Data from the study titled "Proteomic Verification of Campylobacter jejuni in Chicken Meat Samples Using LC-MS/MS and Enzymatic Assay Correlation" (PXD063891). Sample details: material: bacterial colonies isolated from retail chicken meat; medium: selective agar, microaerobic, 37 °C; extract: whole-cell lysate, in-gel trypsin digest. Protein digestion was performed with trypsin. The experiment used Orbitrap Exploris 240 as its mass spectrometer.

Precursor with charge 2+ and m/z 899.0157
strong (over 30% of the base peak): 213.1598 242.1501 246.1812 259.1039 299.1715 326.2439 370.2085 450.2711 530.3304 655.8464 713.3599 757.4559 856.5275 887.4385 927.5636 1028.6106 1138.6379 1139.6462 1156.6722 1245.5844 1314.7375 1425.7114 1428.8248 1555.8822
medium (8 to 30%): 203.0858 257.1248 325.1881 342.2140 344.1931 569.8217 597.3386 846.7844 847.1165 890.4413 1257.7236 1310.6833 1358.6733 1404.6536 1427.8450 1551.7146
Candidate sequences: {"LQGALGTQTAVNLGAAAIK": 0.99}
Calculated monoisotopic mass: 1796.0156 Da; Bond coverage: 11 of 18; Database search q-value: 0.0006; Precursor neutral mass: 1796.017 Da; Order not shown by the fragments: L1-Q2, N12-L13, G14-K19
Marked peaks: b2 (242.15), int QGA (257.12), b3 (299.17), a4 (342.21), b4 (370.21), y6 (530.33), y8 (757.46), y9 (856.53), y10 (927.56), y11 (1028.61), y12-NH3 (1139.65), y12 (1156.67), y13 (1257.72), y14 (1314.74), y17 (1555.88)